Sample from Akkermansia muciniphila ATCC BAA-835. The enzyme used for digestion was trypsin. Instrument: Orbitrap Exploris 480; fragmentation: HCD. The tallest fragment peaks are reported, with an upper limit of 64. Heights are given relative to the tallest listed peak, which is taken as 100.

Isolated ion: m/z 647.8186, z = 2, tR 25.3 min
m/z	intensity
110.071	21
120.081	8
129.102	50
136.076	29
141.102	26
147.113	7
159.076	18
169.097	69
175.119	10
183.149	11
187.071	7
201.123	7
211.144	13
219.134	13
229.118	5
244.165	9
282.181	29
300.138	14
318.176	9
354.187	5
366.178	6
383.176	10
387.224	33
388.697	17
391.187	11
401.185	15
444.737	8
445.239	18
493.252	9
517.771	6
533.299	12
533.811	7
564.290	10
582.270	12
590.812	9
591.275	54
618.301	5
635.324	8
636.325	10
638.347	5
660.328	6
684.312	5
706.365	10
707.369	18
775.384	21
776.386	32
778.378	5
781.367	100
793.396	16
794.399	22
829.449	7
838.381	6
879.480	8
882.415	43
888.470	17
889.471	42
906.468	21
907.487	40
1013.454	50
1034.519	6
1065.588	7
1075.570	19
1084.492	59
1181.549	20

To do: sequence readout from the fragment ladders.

The precursor appears at m/z 647.8186 with charge 2+; its neutral mass is 1293.623 Da.

y ions read from the C-terminal end; the starting point is water plus a proton (19.018):
y1 175.119: +156.101 = R
y(n) 684.312: +509.193 = an open gap
y(n) 781.367: +97.055 = P
y(n) 882.415: +101.048 = T
y(n) 1013.454: +131.039 = M
y(n) 1084.492: +71.038 = A
y(n) 1181.549: +97.057 = P
Last y ion to whole peptide (MH+): 113.08 = L/I

In the b series, reading runs from the N-terminus and begins at a proton (1.007):
b2 211.144: +210.137 = a gap that may be L/I + P (this step gives no order)
b3 282.181: +71.037 = A

Together the steps give LPAMTP<509.193>R, with each open stretch written as its mass. Leu and Ile weigh the same, so both are written L.

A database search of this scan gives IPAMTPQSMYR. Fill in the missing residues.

The gap of 509.193 is QSMY, calculated 509.194.
Calculated mass 1293.621 Da; observed 1293.623 Da.

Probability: 99%
Ion assignments: 175.119 y1, 684.312 y5, 781.367 y6, 391.187 y6²⁺, 882.415 y7, 1013.454 y8, 1084.492 y9, 1181.549 y10, 591.275 y10²⁺, 211.144 b2, 282.181 b3, 582.270 y10-H2O²⁺, 183.149 a2, 300.138 internal PAM, 401.185 internal PAMT, 136.076 imm. Y
Likely interfering peptide: HGQAVAAASLPALS, 2+, precursor 646.85. Ions: 219.134 y2, 387.224 y4, 493.252 b5, 564.290 b6, 635.324 b7, 706.365 b8, 793.396 b9